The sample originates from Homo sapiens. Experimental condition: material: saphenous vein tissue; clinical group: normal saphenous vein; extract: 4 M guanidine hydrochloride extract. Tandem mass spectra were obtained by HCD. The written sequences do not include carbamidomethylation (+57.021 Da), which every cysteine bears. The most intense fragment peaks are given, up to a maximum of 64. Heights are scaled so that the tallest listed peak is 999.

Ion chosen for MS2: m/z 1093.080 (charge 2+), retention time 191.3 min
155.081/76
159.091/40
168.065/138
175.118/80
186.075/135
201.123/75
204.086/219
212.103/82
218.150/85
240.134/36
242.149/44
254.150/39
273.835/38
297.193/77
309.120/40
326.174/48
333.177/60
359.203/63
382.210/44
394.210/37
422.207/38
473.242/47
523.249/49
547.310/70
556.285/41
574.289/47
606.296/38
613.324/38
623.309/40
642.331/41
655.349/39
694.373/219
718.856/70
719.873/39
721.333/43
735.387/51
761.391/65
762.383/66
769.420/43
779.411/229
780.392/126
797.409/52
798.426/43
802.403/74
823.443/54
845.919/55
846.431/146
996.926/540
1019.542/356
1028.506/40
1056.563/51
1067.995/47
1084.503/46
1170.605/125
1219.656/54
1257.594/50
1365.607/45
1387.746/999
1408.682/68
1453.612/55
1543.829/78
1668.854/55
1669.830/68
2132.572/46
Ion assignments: y_2 +AK (218.150), y_3 +D (333.177), y_5 +TI (547.310), y_6 +F (694.373), y_9 +PVE (1019.542), y_11 +SL (1219.656), y_13 +PA (1387.746), y_15 +GV (1543.829), b_2 +GP (155.081), b_3 +G (212.103), b_9 (797.409), y_2-NH3 (201.123), b_5-NH3 (422.207), b_6-NH3 (523.249), b_7-H2O (623.309), b_9-H2O (779.411), b_9-NH3 (780.392), a_9 (769.420), internal-GVP (254.150), internal-PGLN (382.210), internal-PVEF (473.242), internal-PVEFT (574.289)
Peptide candidates:
#1 GPGLNTTGVPASLPVEFTIDAK selected as M+1, 90%
Modifications: none
Molecular formula: C98H158N24O32
Theoretical neutral mass: 2183.1474 Da
Organism: Homo sapiens